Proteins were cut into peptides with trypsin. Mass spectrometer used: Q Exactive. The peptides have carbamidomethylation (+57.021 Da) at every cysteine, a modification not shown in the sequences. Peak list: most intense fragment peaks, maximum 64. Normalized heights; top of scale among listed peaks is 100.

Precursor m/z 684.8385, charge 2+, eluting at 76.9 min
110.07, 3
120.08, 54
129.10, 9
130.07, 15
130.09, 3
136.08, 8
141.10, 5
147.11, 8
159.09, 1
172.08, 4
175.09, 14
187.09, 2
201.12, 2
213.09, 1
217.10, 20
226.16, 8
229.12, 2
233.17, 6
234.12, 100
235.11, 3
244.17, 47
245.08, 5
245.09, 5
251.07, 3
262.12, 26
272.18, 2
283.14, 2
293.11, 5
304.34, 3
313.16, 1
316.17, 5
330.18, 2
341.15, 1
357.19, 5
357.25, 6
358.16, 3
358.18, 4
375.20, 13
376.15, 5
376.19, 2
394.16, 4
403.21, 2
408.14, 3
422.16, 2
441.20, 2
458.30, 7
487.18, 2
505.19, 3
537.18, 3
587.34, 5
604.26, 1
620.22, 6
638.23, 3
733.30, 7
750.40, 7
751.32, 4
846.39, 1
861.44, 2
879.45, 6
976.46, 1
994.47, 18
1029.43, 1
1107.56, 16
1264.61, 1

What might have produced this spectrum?
NFLDEYETLPK
ID confidence: secure, 99%

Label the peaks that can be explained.
y1+ 147.11, y2+ 244.17, y3+ 357.25, y4+ 458.30, y5+ 587.34, y6+ 750.40, y7+ 879.45, y8+ 994.47, y9+ 1107.56, b2+ 262.12, b3+ 375.20, y1-H2O+ 129.10, y1-NH3+ 130.09, y2-H2O+ 226.16, y7-H2O+ 861.44, y8-H2O+ 976.46, b2-NH3+ 245.09, b3-H2O+ 357.19, b3-NH3+ 358.18, a2+ 234.12, int LD-CO 201.12, int LD 229.12, int DE 245.08, int EY 293.11, int LDE 358.16, int YET-H2O 376.15, int FLD 376.19, int YET 394.16, int DEY 408.14, int EYE 422.16, int DEYE 537.18, imm. F 120.08, imm. Y 136.08

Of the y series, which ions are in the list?
y1, y2, y3, y4, y5, y6, y7, y8 and y9.